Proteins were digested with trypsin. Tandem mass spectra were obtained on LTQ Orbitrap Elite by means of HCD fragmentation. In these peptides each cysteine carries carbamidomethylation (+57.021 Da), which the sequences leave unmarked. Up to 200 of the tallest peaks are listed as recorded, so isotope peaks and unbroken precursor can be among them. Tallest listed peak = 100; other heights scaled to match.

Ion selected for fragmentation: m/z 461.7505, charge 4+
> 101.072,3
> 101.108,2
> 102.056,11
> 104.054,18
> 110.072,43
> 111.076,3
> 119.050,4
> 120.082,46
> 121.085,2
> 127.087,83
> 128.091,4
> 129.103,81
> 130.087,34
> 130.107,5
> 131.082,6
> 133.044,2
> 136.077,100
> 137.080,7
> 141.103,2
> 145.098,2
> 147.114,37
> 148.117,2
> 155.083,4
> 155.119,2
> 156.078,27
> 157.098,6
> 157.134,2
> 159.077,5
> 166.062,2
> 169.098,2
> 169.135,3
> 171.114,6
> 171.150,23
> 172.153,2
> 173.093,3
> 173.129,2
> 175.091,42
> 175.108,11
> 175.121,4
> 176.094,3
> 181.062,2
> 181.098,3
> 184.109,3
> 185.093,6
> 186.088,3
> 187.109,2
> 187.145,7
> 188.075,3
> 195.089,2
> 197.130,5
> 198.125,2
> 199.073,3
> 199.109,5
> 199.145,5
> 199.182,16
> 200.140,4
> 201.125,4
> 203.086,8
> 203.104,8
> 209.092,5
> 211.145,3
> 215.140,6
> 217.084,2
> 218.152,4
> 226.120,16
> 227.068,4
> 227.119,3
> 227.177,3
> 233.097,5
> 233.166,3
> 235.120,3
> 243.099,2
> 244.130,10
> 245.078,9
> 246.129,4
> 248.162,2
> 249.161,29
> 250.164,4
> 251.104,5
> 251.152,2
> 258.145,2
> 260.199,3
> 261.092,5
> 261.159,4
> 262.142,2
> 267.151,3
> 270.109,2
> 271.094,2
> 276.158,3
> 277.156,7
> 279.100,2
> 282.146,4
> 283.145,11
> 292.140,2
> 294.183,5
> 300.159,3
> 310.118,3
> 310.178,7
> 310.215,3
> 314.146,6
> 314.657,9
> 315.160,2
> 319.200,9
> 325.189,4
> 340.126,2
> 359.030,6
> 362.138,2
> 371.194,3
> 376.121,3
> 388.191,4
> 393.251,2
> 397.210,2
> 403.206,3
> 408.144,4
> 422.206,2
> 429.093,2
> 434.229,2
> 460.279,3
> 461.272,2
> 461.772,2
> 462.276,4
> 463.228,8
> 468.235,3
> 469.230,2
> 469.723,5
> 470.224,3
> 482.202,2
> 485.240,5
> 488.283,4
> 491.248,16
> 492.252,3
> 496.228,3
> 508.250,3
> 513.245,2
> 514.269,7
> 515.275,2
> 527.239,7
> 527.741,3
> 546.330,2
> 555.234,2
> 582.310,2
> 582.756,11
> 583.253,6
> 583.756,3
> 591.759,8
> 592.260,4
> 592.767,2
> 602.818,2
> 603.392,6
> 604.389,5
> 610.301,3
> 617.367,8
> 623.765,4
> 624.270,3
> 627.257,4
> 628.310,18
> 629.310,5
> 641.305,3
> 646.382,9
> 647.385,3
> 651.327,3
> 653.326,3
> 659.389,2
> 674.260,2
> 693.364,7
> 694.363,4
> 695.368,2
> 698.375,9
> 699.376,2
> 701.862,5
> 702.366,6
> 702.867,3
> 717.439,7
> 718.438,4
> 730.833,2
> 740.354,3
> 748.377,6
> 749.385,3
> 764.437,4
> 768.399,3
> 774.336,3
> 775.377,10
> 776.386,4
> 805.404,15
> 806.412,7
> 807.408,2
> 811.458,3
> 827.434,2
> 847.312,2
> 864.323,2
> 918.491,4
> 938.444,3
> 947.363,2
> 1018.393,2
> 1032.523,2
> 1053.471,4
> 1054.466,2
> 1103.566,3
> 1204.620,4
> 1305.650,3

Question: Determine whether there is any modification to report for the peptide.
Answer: No reportable modification.

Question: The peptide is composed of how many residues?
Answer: It contains 17 residues.

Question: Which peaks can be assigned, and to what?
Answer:
- imm(K), 101.11
- imm(H), 110.07
- imm(H)+i, 111.08
- imm(F), 120.08
- imm(F)+i, 121.09
- y1-H2O, 129.10
- y1-NH3, 130.09
- y1-H2O+i, 130.11
- imm(Y), 136.08
- imm(Y)+i, 137.08
- y1, 147.11
- y1+i, 148.12
- a2, 171.15
- a2+i, 172.15
- b2, 199.15
- b5-H2O²⁺, 261.16
- internal-PTT-H2O, 282.15
- internal-GPH, 292.14
- internal-PTT, 300.16
- y2, 310.18
- internal-PTTA, 371.19
- y7²⁺, 403.21
- internal-PTTAN, 485.24
- y4, 514.27
- y4+i, 515.28
- y16³⁺, 582.31
- y11²⁺, 602.82
- y5, 651.33
- y13²⁺, 701.86
- y13²⁺+i, 702.37
- y13²⁺+2i, 702.87
- y6, 748.38
- y6+i, 749.39
- y7, 805.40
- y7+i, 806.41
- y7+2i, 807.41
- y8, 918.49
- y9, 1032.52
- y10, 1103.57
- y11, 1204.62

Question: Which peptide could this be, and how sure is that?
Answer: VVDKPTTANIGPHGFYK [99%]
Probable second peptide in the scan: AMEDYFHGDTAK (3+), giving b2 203.09, y2 218.15, y3 319.20, y4 434.23, y5 491.25, y6 628.31, y7 775.38, y8 938.44, y9 1053.47